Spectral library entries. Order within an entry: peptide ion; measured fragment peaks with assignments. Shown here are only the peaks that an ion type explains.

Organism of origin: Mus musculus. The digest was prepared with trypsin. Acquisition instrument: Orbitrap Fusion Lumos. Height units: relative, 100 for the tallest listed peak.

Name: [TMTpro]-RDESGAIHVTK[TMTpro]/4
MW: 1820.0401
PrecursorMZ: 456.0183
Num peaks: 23
102.055 3 E immonium
110.072 100 H immonium
112.087 2 R-NH3 immonium
209.141 1 int. HV-CO
217.082 1 int. ES
237.138 2 int. HV
288.675 1 b2++
305.218 7 whole tag
425.222 6 b5++
451.324 14 y1+
460.743 25 b6++
506.818 2 y7-NH3++
517.287 20 b7++
552.370 17 y2+
585.815 5 b8++
651.439 5 y3+
849.444 4 b5+
850.454 4 b5+ M+1
892.486 5 a6+
903.459 2 b6-NH3+
920.478 15 b6+
1005.573 8 a7+
1033.563 5 b7+
Match probability: 0.99

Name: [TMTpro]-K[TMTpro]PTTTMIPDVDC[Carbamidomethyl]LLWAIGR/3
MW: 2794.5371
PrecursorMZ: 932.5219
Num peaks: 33
159.093 8 W immonium
175.120 15 y1+
213.088 18 int. PD
232.142 15 y2+
305.216 25 whole tag
312.157 7 int. PDV
345.226 10 y3+
369.264 38 b1++
389.152 7 int. DC[Carbamidomethyl]L
416.263 17 y4+
427.185 17 int. PDVD
468.315 8 b3++
518.838 27 b4++
560.357 25 b5-H2O++
569.363 98 b5++
602.342 24 y5+
625.879 18 b6-H2O++
634.883 75 b6++
691.427 33 b7++
700.301 11 int. PDVDC[Carbamidomethyl]L
709.526 7 a1+
715.429 20 y6+
737.521 38 b1+
828.513 9 y7+
988.544 76 y8+
1103.571 23 y9+
1202.640 48 y10+
1268.749 7 b6+
1317.670 16 y11+
1381.841 6 b7+
1414.724 100 y12+
1527.802 9 y13+
1528.802 9 y13+ M+1
Match probability: 0.99

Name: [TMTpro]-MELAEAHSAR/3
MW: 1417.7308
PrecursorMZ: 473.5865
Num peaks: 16
102.055 29 E immonium
110.072 100 H immonium
158.093 18 y1-NH3+
159.078 14 int. SA
175.120 53 y1+
209.106 15 int. AH
235.629 23 y4++
305.216 24 whole tag
333.191 34 y3+
436.257 28 b1+
470.247 22 y4+
541.289 34 y5+
565.302 83 b2+
670.327 17 y6+
678.382 40 b3+
741.364 19 y7+
Match probability: 0.99

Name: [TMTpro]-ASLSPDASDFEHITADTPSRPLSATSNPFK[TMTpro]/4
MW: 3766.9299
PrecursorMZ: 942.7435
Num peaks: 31
110.072 100 H immonium
120.081 16 F immonium
213.087 15 int. PD
223.157 14 int. HI-CO
251.150 8 int. HI
267.110 8 int. EH
284.127 7 int. PDA
376.253 15 b1+
451.322 33 y1+
463.288 16 b2+
486.186 15 int. PDASD
548.383 9 a3+
576.370 31 b3+
598.392 8 y2+
645.402 9 b4-H2O+
663.403 82 b4+
695.442 31 y3+
781.384 19 b12++
781.886 24 b12++ M+1
809.488 7 y4+
853.490 10 y13++
875.488 23 b6+
904.012 18 y14++
904.507 25 y14++ M+1
946.508 9 b7+
997.555 18 y6+
1033.549 12 b8+
1047.582 26 y17++
1104.106 14 y18++
1148.574 22 b9+
1295.650 10 b10+
Match probability: 0.99

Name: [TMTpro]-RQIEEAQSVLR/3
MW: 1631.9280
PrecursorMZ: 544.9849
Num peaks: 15
101.072 22 Q immonium
102.055 17 E immonium
112.088 17 R-NH3 immonium
175.120 100 y1+
305.216 19 whole tag
474.309 16 y4+
516.299 19 b6++
580.323 28 b7++
602.358 20 y5+
623.840 28 b8++
673.402 39 y6+
802.444 38 y7+
931.489 36 y8+
1044.557 16 y9+
1172.626 16 y10+
Match probability: 0.99